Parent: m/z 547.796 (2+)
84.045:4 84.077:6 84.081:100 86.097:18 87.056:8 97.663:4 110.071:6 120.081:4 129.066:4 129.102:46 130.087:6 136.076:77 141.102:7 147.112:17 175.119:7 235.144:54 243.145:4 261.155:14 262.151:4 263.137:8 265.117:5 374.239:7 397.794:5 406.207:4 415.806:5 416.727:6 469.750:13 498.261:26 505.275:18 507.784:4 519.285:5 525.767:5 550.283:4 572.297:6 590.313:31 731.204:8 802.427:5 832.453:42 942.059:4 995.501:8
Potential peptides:
#1 VYK[GG]SELNK: 0.99
Modifications: a diglycine remnant of ubiquitin on K3 | Elemental formula: C48H79N13O16 | Calculated mass: 1093.5768 Da | Share of listed intensity explained: 83% | Backbone bonds with an ion: 6 of 7 | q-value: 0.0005 | Organism: Mus musculus
Peak annotations:
84.045 4 E-H2O immonium
84.077 6 unknown
84.081 100 K-NH3 immonium
86.097 18 L/I immonium
87.056 8 N immonium
97.663 4 unknown
110.071 6 unknown
120.081 4 unknown
129.066 4 unknown
129.102 46 y1-H2O
130.087 6 y1-NH3
136.076 77 Y immonium
141.102 7 unknown
147.112 17 y1
175.119 7 unknown
235.144 54 a2
243.145 4 y2-H2O
261.155 14 y2
262.151 4 unknown
263.137 8 b2
265.117 5 unknown
374.239 7 y3
397.794 5 unknown
406.207 4 internal YK[GG]
415.806 5 unknown
416.727 6 y6^2
469.750 13 unknown
498.261 26 y7^2
505.275 18 b3
507.784 4 unknown
519.285 5 unknown
525.767 5 unknown
550.283 4 unknown
572.297 6 y5-H2O
590.313 31 y5
731.204 8 unknown
802.427 5 unknown
832.453 42 y6
942.059 4 unknown
995.501 8 y7

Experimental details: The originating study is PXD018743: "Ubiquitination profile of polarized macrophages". The sample was prepared from Mus musculus. The sample: material: macrophages; treatment: vehicle (PBS); extract: K-ε-GG ubiquitin remnant peptide enrichment. For digestion, trypsin was used. Acquired on Q Exactive with HCD.